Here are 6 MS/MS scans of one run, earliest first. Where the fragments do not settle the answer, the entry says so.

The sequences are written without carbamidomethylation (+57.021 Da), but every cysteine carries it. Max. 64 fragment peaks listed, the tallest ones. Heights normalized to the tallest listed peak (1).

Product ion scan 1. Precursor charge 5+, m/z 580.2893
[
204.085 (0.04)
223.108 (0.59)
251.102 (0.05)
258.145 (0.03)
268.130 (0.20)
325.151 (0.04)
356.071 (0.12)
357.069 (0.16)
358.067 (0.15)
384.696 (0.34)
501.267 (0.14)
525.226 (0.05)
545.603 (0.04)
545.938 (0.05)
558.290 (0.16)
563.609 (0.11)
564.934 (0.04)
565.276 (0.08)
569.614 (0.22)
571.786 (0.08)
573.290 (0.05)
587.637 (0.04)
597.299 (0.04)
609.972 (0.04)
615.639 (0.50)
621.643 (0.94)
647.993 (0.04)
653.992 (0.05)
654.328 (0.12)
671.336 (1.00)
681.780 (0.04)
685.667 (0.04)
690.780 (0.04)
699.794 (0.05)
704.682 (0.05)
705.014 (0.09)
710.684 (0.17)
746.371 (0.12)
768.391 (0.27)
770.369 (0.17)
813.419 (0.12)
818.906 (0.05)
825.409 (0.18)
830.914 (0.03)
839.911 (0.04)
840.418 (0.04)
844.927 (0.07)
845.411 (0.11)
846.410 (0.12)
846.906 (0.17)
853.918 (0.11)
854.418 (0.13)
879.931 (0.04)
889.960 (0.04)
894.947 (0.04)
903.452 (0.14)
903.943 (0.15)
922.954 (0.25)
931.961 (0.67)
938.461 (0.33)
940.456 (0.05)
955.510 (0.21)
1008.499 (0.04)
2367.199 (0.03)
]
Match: no confident match
Neutral mass: 2896.410 Da

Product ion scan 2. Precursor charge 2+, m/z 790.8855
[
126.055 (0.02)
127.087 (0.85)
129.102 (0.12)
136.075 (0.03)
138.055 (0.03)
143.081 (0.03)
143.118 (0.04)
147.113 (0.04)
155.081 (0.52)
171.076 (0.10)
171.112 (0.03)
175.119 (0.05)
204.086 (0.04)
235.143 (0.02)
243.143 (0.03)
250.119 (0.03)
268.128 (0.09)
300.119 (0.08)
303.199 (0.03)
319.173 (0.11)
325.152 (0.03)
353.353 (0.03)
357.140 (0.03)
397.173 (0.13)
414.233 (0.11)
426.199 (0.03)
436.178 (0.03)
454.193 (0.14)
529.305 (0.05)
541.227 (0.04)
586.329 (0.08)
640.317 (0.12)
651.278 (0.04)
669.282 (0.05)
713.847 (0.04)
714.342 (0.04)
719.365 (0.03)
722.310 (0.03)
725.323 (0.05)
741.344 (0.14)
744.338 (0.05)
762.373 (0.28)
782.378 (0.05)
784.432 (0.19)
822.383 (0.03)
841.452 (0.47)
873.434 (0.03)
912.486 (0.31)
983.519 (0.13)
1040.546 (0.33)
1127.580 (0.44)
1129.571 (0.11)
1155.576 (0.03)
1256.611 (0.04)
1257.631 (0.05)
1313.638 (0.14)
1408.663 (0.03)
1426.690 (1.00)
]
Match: unassigned
Neutral mass: 1579.756 Da

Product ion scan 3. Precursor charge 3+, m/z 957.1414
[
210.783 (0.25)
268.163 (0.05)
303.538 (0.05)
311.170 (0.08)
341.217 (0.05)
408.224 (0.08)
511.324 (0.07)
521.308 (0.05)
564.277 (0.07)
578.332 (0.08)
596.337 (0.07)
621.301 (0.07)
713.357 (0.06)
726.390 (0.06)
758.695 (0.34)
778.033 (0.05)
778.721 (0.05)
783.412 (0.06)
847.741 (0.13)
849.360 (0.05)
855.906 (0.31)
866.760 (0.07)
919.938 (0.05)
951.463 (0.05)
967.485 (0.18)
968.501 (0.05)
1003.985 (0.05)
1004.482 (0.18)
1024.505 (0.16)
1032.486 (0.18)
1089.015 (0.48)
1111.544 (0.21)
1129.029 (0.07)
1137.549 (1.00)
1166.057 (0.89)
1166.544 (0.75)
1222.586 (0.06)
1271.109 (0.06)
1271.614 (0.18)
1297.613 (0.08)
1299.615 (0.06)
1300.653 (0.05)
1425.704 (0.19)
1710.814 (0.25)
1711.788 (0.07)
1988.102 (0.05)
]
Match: unassigned
Neutral mass: 2868.402 Da

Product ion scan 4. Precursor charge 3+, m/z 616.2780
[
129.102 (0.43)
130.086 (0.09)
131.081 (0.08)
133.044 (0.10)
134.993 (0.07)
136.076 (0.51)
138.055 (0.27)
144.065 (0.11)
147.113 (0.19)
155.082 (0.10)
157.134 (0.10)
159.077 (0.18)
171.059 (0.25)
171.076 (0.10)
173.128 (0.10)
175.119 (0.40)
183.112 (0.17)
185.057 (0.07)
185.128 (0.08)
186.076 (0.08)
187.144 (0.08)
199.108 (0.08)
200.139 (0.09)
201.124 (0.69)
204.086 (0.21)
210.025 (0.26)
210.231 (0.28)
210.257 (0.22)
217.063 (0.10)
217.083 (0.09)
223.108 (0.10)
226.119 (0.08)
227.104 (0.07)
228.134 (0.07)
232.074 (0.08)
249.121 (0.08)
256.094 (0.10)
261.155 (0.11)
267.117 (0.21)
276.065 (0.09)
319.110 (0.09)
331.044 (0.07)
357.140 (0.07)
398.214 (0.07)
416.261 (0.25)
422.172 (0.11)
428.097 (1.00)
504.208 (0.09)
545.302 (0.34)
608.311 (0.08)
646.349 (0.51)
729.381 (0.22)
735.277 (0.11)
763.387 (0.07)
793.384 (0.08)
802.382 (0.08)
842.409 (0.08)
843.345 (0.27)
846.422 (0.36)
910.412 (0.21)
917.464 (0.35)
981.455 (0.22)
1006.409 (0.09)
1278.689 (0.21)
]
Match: none found
Neutral mass: 1845.812 Da

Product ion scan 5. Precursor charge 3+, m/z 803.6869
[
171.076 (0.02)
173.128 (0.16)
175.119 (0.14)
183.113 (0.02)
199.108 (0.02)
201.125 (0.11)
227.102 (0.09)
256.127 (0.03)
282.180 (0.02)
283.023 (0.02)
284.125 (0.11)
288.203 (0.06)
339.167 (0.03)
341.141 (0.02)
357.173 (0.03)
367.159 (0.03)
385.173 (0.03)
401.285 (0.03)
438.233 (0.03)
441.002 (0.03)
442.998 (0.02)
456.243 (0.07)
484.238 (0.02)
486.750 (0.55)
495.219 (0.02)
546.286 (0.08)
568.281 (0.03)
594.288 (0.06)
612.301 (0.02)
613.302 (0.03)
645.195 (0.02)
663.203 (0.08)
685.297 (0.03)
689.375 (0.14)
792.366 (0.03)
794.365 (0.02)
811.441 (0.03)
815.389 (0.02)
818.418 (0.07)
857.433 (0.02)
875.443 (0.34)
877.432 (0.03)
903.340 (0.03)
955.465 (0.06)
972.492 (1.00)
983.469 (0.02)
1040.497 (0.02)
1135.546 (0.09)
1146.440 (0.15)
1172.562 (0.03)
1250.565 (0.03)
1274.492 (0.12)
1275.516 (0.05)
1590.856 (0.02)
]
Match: GAPEGTVCGSDGADYPGECQLLR - probable
Molecular formula: C98H153N29O38S2 | Calculated mass: 2408.0373 Da | Taxon: Homo sapiens | Neutral mass: 2408.039 Da | Order not fixed by the main ion series: G1-V7, C8-A13, C19-Q20
Explained peaks:
173.128: internal-TV-CO
175.119: y1
183.113: internal-TV-H2O
199.108: internal-PE-CO
201.125: internal-TV
227.102: internal-PE
284.125: internal-PEG
288.203: y2
385.173: internal-PEGT
401.285: y3
484.238: internal-PEGTV
486.750: y8^2
495.219: b6-H2O
568.281: y9^2
594.288: b7-H2O
612.301: b7
685.297: internal-PGECQL
689.375: y5
818.418: y6
857.433: y7-H2O
875.443: y7
955.465: y8-NH3
972.492: y8
1135.546: y9
1250.565: y10
1274.492: b14

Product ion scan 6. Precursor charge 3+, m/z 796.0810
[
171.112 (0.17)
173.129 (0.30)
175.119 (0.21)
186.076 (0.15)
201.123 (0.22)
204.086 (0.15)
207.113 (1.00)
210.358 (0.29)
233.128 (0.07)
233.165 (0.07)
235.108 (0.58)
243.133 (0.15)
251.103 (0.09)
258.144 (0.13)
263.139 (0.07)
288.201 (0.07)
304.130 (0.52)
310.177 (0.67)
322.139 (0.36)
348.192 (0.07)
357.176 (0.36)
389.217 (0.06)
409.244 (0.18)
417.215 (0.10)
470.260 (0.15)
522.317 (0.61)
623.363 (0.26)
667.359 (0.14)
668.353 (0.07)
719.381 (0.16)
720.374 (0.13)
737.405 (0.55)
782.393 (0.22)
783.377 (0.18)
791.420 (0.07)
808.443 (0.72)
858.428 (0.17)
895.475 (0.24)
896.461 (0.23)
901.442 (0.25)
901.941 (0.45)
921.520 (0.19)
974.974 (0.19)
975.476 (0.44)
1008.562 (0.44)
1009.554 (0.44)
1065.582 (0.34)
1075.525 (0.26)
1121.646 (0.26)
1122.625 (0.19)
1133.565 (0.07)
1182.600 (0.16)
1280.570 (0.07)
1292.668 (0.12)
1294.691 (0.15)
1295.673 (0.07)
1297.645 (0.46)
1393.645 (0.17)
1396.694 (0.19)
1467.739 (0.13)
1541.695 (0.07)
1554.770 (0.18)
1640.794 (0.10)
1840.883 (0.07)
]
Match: unidentified
Neutral mass: 2385.221 Da

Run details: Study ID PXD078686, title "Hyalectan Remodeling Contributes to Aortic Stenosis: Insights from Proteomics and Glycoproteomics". Sample origin: Homo sapiens. Human aortic valve leaflets from heart transplant donors (controls) and from patients with calcific aortic valve disease, the latter split into noncalcified and calcified regions, were profiled by extracellular matrix proteomics to study hyalectan remodelling. This dataset holds the guanidine hydrochloride (core matrisome) extracts. Conditions of this sample: material: aortic valve leaflet; extract: 4 M guanidine hydrochloride extract (core matrisome), deglycosylated. Protease: trypsin. Data were collected with HCD fragmentation on Q Exactive HF.